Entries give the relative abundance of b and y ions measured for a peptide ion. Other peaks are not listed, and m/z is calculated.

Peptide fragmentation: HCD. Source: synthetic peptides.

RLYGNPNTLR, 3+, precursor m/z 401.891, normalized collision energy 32
175.1190   0.656 <y1>
270.1924   0.227 <b2>
288.2030   0.184 <y2>
300.6768   0.320 <y5^2>
389.2507   0.521 <y3>
433.2558   0.265 <b3>
490.2773   0.575 <b4>
503.2936   0.731 <y4>
600.3464   0.441 <y5>
604.3202   1.000 <b5>

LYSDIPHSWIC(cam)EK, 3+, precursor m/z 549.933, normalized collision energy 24
147.1128   0.035 <y1>
276.1554   0.009 <y2>
277.1547   0.123 <b2>
364.1867   0.010 <b3>
368.1783   0.002 <y5^2>
436.1860   0.022 <y3>
479.2137   0.020 <b4>
480.2238   0.029 <y7^2>
528.7502   0.289 <y8^2>
549.2701   0.031 <y4>
550.2640   0.055 <b9^2>
585.2922   0.095 <y9^2>
592.2977   0.002 <b5>
642.8057   0.040 <y10^2>
686.3217   1.000 <y11^2>
686.8214   0.624 <b11^2>
735.3494   0.016 <y5>
767.8534   0.332 <y12^2>
822.3815   0.042 <y6>
959.4404   0.017 <y7>
1056.4932   0.111 <y8>
1099.5208   0.003 <b9>
1169.5771   0.003 <y9>

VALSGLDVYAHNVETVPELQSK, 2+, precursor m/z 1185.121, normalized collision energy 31
147.1128   0.018 <y1>
171.1128   0.051 <b2>
234.1448   0.099 <y2>
284.1969   0.025 <b3>
362.2034   0.111 <y3>
371.2289   0.022 <b4>
428.2504   0.048 <b5>
475.2875   0.157 <y4>
541.3344   0.020 <b6>
604.3301   0.031 <y5>
656.3614   0.106 <b7>
670.3539   0.008 <b13^2>
690.8595   0.022 <y12^2>
701.3828   1.000 <y6>
726.3781   0.010 <y13^2>
734.8752   0.011 <b14^2>
755.4298   0.054 <b8>
785.3990   0.018 <b15^2>
800.4512   0.078 <y7>
807.9097   0.017 <y14^2>
857.4440   0.028 <y15^2>
883.4596   0.006 <b17^2>
901.4989   0.065 <y8>
914.9574   0.029 <y16^2>
918.4931   0.021 <b9>
971.4995   0.016 <y17^2>
989.5302   0.031 <b10>
1000.0102   0.038 <y18^2>
1030.5415   0.085 <y9>
1043.5262   0.055 <y19^2>
1100.0682   0.045 <y20^2>
1112.0682   0.007 <b21^2>
1126.5891   0.080 <b11>
1129.6100   0.048 <y10>
1135.5868   0.019 <y21^2>
1240.6321   0.080 <b12>
1243.6528   0.088 <y11>
1339.7004   0.086 <b13>
1380.7118   0.121 <y12>
1451.7489   0.112 <y13>
1468.7430   0.075 <b14>
1569.7908   0.076 <b15>
1614.8123   0.091 <y14>
1668.8591   0.190 <b16>
1713.8806   0.030 <y15>
1828.9076   0.028 <y16>
1894.9545   0.025 <b18>

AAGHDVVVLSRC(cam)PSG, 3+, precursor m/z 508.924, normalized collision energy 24
163.0713   0.045 <y2>
260.1241   0.125 <y3>
276.1323   0.041 <b6^2>
325.6665   0.106 <b7^2>
375.2007   0.201 <b8^2>
388.6896   0.289 <y7^2>
420.1548   0.110 <y4>
431.7427   0.053 <b9^2>
438.2238   0.100 <y8^2>
551.2573   0.317 <b6>
553.3093   0.184 <b11^2>
576.2559   0.149 <y5>
633.3246   0.219 <b12^2>
650.3256   0.981 <b7>
663.2879   1.000 <y6>
725.3670   0.103 <b14^2>
749.3940   0.636 <b8>
776.3719   0.797 <y7>
875.4404   0.177 <y8>

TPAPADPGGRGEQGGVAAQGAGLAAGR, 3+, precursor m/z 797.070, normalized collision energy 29
175.1190   0.053 <y1>
199.1077   0.228 <b2>
270.1448   0.255 <b3>
544.3202   0.043 <y6>
553.2617   0.131 <b6>
615.3573   0.040 <y7>
672.3787   0.120 <y8>
724.3499   0.060 <b16^2>
800.4373   0.062 <y9>
871.4744   0.119 <y10>
918.9748   1.000 <y21^2>
920.4584   0.093 <b10>
942.5115   0.060 <y11>
976.4883   0.079 <y22^2>
977.4799   0.046 <b11>
1012.0068   0.101 <y23^2>
1060.5332   0.565 <y24^2>
1096.0518   0.179 <y25^2>

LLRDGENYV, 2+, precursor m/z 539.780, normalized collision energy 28
118.0863   0.134 <y1>
227.1754   0.028 <b2>
281.1496   0.173 <y2>
342.6874   0.015 <b6^2>
383.2765   0.043 <b3>
395.1925   0.006 <y3>
399.7089   0.125 <b7^2>
481.2405   0.109 <b8^2>
498.3035   0.019 <b4>
555.3250   0.018 <b5>
684.3675   0.180 <b6>
798.4105   1.000 <b7>
852.3846   0.073 <y7>
961.4738   0.280 <b8>
965.4687   0.027 <y8>

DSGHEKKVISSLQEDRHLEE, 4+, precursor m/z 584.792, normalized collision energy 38
148.0604   1.000 <y1>
203.0663   0.162 <b2>
277.1030   0.151 <y2>
390.1871   0.077 <y3>
390.1913   0.077 <y9^3>
391.6932   0.341 <b7^2>
397.1466   0.417 <b4>
441.2274   0.382 <b8^2>
497.7694   0.274 <b9^2>
526.1892   0.527 <b5>
541.2855   0.129 <b10^2>
584.7833   0.264 <y9^2>
584.8015   0.264 <b11^2>
603.9745   0.178 <b16^3>
628.2993   0.073 <y10^2>
641.3435   0.135 <b12^2>
647.3409   0.052 <y16^3>
649.6608   0.070 <b17^3>
654.2842   0.229 <b6>
671.8153   0.361 <y11^2>
683.3471   0.303 <y5>
728.3574   0.122 <y12^2>
730.3697   0.057 <b19^3>
777.8915   0.071 <y13^2>
782.3792   0.200 <b7>
798.3741   0.312 <y6>
881.4476   0.175 <b8>
905.4581   0.121 <b16^2>
927.4166   0.431 <y7>
1055.4752   0.253 <y8>
1168.5593   0.132 <y9>
1255.5913   0.096 <y10>
1342.6233   0.150 <y11>

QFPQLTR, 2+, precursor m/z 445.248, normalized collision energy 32
175.1190   0.072 <y1>
276.1343   0.031 <b2>
276.1666   0.057 <y2>
307.6847   0.352 <y5^2>
373.1870   0.010 <b3>
381.2189   0.007 <y6^2>
389.2507   0.158 <y3>
517.3093   0.175 <y4>
614.3621   1.000 <y5>
715.3774   0.001 <b6>
761.4304   0.022 <y6>

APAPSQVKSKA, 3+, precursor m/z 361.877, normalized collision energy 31
169.0972   0.811 <b2>
218.1499   0.157 <y2>
305.1819   0.288 <y3>
374.2216   0.099 <y7^2>
422.7480   1.000 <y8^2>
433.2769   0.264 <y4>
458.2665   0.301 <y9^2>
532.3453   0.262 <y5>
660.4039   0.215 <y6>
747.4359   0.719 <y7>
844.4887   0.157 <y8>

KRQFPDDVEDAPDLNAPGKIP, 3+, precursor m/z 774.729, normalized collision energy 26
116.0706   0.536 <y1>
229.1547   0.175 <y2>
386.7086   0.110 <b6^2>
444.2221   0.272 <b7^2>
493.7563   0.293 <b8^2>
511.3239   0.228 <y5>
558.2776   0.245 <b9^2>
615.7911   0.507 <b10^2>
651.3097   0.871 <b11^2>
757.3495   0.313 <b13^2>
813.8915   0.191 <b14^2>
870.9130   0.250 <b15^2>
906.4316   1.000 <b16^2>
983.4687   0.239 <b18^2>
1021.5677   0.346 <y10>
1047.5161   0.410 <b19^2>
1104.0582   0.264 <b20^2>
1301.6121   0.143 <b11>

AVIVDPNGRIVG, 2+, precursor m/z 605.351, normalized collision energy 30
171.1128   0.353 <b2>
175.1077   0.026 <y2>
284.1969   0.464 <b3>
356.7086   0.125 <y7^2>
383.2653   0.059 <b4>
414.2221   0.057 <y8^2>
461.7589   0.013 <b9^2>
463.7563   0.010 <y9^2>
498.2922   0.034 <b5>
501.3144   0.022 <y5>
520.2984   0.017 <y10^2>
615.3573   0.025 <y6>
712.4100   1.000 <y7>
827.4370   0.477 <y8>
922.5105   0.017 <b9>
926.5054   0.365 <y9>
1035.5946   0.028 <b10>
1039.5895   0.132 <y10>

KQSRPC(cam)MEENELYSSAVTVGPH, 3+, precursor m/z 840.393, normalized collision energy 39
156.0768   1.000 <y1>
253.1295   0.386 <y2>
310.1510   0.628 <y3>
344.1928   0.016 <b3>
409.2194   0.216 <y4>
444.7126   0.037 <b7^2>
500.2939   0.073 <b4>
509.2339   0.091 <b8^2>
510.2671   0.256 <y5>
573.7552   0.073 <b9^2>
609.3355   0.070 <y6>
630.7766   0.137 <b10^2>
680.3726   0.053 <y7>
695.2979   0.145 <b11^2>
751.8400   0.033 <b12^2>
767.4046   0.060 <y8>
854.4366   0.108 <y9>
1017.5000   0.114 <y10>
1146.5031   0.065 <b9>
1260.5460   0.038 <b10>
1389.5885   0.026 <b11>